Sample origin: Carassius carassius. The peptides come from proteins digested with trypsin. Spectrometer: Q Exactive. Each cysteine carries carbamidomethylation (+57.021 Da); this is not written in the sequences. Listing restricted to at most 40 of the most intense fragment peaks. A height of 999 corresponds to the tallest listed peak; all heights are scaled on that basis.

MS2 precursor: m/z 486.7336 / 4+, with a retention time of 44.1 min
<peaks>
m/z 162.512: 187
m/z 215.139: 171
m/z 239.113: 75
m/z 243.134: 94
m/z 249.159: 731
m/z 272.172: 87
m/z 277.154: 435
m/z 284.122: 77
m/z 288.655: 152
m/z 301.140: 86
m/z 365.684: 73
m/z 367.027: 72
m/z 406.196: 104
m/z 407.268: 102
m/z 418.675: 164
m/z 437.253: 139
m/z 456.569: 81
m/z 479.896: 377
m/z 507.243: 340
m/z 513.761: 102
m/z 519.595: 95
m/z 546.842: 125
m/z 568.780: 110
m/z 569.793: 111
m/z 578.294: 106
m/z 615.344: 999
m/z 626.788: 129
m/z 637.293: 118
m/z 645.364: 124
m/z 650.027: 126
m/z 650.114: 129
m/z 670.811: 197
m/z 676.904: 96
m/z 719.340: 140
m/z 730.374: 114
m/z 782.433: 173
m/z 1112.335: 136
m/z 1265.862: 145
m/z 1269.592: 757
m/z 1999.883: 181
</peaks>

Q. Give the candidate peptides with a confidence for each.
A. YLETPADENEHTHFLK, very high, 99%

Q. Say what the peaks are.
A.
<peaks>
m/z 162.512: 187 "?"
m/z 215.139: 171 "internal LE-CO"
m/z 239.113: 75 "internal HT"
m/z 243.134: 94 "internal LE"
m/z 249.159: 731 "a2"
m/z 272.172: 87 "?"
m/z 277.154: 435 "b2"
m/z 284.122: 77 "internal PAD"
m/z 288.655: 152 "?"
m/z 301.140: 86 "?"
m/z 365.684: 73 "?"
m/z 367.027: 72 "?"
m/z 406.196: 104 "b3"
m/z 407.268: 102 "y3"
m/z 418.675: 164 "?"
m/z 437.253: 139 "?"
m/z 456.569: 81 "?"
m/z 479.896: 377 "y12+++"
m/z 507.243: 340 "b4"
m/z 513.761: 102 "?"
m/z 519.595: 95 "?"
m/z 546.842: 125 "?"
m/z 568.780: 110 "y9-H2O++"
m/z 569.793: 111 "?"
m/z 578.294: 106 "?"
m/z 615.344: 999 "?"
m/z 626.788: 129 "y10-NH3++"
m/z 637.293: 118 "?"
m/z 645.364: 124 "y5"
m/z 650.027: 126 "?"
m/z 650.114: 129 "?"
m/z 670.811: 197 "y11++"
m/z 676.904: 96 "?"
m/z 719.340: 140 "y12++"
m/z 730.374: 114 "?"
m/z 782.433: 173 "y6"
m/z 1112.335: 136 "?"
m/z 1265.862: 145 "?"
m/z 1269.592: 757 "y10"
m/z 1999.883: 181 "?"
</peaks>

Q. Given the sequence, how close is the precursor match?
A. theoretical_mz=486.7338; error=-0.4 ppm.

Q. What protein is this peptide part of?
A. Amyloid-beta A4 protein (appa, A0A6P6NMJ7, Carassius auratus), residues 368 to 383 (other genes whose proteins hold it: 1).

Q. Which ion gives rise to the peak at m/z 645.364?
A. What appears at m/z 645.364 is y5, namely the last 5 residues (THFLK), charge 1+.